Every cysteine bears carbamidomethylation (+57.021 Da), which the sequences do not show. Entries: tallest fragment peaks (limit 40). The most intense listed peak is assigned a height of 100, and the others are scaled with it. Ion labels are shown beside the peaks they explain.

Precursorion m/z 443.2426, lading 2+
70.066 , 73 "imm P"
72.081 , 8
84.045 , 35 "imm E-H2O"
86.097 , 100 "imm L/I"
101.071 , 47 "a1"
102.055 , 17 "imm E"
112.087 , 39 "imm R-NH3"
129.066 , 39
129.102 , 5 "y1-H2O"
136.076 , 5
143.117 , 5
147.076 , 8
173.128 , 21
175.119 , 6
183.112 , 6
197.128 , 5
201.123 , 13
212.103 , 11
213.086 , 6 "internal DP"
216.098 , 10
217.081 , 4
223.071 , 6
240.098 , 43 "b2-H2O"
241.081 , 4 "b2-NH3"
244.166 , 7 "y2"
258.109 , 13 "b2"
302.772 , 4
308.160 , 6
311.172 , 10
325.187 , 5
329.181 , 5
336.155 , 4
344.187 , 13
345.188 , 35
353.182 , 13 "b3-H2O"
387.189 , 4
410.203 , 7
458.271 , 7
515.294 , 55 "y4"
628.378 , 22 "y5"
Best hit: QELRDPK, probability 70%; QELDRPK, probability 5%

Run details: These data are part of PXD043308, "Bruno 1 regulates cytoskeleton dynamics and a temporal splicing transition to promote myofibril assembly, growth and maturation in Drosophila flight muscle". The specimen is from Drosophila melanogaster. Sample details: material: flight muscle. Digest: trypsin. Instrument: Q Exactive HF, HCD.